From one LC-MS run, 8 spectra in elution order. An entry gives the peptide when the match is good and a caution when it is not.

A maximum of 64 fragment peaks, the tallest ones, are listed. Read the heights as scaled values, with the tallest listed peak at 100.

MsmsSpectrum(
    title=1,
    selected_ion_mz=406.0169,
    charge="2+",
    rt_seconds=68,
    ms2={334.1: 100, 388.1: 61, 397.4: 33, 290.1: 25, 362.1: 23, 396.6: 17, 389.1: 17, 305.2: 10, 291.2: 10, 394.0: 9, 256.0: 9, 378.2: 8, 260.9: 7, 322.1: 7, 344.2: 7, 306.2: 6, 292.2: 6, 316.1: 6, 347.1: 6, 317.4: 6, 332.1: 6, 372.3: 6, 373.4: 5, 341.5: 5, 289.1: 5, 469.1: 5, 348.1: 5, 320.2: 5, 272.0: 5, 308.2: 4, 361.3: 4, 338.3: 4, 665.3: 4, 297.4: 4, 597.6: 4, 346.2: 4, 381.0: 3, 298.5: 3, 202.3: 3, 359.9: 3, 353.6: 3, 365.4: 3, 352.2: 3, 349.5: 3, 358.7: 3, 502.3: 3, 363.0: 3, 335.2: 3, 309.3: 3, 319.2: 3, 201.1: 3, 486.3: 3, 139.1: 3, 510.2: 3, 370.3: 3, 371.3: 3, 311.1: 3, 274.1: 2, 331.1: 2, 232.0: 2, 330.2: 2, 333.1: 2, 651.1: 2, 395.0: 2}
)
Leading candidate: none found
Observed mass: 810.019 Da

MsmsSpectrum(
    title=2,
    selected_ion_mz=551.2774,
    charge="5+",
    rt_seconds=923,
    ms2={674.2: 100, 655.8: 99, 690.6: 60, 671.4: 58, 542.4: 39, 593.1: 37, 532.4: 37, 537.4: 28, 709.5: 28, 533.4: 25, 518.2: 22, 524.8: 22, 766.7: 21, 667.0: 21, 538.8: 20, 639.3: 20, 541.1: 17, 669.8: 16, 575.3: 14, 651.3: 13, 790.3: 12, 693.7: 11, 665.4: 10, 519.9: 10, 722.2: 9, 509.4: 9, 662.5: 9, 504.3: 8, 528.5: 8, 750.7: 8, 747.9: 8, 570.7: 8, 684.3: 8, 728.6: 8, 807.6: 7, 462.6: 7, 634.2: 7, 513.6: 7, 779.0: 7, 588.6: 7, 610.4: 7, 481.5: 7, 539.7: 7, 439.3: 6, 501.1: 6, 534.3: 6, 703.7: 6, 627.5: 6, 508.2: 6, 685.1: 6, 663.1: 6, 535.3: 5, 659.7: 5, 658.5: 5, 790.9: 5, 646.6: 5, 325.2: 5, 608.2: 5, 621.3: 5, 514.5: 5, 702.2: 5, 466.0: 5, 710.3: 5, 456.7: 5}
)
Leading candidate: not identified
Observed mass: 2751.351 Da

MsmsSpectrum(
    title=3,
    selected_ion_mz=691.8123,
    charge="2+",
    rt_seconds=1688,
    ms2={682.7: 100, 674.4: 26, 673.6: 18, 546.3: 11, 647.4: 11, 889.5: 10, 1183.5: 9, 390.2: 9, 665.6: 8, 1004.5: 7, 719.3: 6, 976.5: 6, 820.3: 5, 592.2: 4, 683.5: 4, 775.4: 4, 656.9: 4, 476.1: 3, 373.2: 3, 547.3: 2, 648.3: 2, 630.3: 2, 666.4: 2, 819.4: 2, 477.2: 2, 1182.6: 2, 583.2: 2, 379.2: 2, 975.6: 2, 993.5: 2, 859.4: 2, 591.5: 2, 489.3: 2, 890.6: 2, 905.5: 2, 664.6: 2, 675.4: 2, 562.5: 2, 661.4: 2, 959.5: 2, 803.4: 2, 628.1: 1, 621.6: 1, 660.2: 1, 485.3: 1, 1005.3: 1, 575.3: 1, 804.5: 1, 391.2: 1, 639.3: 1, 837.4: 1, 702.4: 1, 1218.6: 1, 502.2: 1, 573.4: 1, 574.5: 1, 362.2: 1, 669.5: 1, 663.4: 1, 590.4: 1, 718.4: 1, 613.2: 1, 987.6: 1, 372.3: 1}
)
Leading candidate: not identified
Observed mass: 1381.610 Da

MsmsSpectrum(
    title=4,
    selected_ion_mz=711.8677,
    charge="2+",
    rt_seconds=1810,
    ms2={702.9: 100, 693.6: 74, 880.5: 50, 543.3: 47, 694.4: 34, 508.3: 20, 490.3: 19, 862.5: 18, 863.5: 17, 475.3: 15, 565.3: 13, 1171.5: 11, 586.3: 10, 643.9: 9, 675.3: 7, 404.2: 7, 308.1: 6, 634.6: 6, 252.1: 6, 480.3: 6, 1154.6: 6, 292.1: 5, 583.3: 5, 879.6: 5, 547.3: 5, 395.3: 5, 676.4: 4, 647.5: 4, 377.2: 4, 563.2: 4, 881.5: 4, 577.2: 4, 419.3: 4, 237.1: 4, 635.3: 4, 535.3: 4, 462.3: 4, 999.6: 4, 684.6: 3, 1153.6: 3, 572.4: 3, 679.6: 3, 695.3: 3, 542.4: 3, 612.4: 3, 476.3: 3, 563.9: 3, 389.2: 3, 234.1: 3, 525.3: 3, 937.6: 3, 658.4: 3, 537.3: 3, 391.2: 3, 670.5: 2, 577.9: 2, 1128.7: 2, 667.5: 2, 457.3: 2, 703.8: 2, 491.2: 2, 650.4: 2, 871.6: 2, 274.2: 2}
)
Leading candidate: no peptide assigned
Observed mass: 1421.721 Da

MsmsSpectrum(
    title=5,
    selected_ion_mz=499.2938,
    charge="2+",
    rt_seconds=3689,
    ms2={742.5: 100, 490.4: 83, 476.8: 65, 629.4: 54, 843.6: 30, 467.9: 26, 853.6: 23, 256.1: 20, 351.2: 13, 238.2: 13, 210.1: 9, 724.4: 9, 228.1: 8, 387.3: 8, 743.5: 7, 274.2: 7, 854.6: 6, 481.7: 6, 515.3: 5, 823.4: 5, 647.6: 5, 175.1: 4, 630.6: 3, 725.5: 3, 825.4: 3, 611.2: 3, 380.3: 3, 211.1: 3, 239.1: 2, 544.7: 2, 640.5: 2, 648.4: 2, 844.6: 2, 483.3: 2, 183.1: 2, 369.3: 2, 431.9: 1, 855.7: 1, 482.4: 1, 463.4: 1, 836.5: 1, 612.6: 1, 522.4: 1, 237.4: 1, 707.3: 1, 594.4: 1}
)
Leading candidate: no reliable match
Observed mass: 996.573 Da

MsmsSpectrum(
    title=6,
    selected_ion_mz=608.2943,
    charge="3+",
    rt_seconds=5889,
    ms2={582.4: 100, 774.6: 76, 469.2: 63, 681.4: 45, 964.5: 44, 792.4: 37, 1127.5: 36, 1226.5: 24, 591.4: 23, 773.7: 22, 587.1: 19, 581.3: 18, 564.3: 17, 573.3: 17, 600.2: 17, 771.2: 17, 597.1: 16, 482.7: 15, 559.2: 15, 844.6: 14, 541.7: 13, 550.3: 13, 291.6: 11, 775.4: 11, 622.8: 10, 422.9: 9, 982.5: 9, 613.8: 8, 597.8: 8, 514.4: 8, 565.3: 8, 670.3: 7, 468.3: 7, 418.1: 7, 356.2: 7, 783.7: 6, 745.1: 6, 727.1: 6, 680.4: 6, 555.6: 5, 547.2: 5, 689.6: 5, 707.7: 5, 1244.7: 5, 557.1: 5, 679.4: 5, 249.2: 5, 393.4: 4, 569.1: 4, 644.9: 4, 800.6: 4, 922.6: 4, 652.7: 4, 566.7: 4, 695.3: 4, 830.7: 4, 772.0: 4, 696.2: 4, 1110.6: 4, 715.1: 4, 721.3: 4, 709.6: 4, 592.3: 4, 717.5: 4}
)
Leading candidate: unknown
Observed mass: 1821.861 Da

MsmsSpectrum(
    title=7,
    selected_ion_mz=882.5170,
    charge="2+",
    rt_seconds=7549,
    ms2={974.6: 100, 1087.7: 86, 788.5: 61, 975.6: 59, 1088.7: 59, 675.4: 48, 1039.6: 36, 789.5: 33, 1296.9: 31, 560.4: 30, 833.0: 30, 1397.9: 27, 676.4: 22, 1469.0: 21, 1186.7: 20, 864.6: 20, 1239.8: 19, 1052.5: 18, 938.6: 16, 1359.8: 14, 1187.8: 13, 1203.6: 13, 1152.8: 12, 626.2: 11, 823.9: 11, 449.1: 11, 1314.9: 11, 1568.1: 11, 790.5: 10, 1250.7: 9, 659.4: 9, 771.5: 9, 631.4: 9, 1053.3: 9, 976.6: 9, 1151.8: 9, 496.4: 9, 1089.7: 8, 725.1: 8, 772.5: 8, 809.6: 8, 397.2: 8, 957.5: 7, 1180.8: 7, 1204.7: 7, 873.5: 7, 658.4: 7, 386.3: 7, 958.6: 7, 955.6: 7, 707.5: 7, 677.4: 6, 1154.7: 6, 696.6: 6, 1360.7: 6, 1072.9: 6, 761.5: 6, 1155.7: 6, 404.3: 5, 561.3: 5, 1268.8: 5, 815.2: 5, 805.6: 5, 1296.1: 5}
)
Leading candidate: no peptide assigned
Observed mass: 1763.019 Da

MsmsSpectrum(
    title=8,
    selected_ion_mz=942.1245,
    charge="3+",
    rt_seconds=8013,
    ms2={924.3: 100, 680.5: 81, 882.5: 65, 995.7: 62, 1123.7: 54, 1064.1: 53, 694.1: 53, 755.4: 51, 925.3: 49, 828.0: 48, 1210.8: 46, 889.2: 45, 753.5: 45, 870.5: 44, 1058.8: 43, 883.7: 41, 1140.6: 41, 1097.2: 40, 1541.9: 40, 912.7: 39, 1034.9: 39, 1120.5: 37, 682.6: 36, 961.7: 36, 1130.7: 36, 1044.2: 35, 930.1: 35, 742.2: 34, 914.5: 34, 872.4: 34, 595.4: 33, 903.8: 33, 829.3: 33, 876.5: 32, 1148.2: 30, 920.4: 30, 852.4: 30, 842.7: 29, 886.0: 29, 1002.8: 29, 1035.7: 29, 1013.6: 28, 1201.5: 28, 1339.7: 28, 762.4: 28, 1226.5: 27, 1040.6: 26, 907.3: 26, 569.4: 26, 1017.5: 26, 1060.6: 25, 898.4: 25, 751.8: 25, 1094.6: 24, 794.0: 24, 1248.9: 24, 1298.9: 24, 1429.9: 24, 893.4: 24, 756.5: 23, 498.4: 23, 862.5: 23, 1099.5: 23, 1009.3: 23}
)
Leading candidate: none found
Observed mass: 2823.352 Da

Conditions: Sample: Staphylococcus aureus subsp. aureus str. Newman. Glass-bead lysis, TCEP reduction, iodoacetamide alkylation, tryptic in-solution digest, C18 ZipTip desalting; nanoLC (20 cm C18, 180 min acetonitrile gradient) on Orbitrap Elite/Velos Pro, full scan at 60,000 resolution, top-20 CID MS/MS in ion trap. The proteins underwent trypsin digestion. Fragmentation by CID. MS2 resolution: low (0.5 m/z tolerance).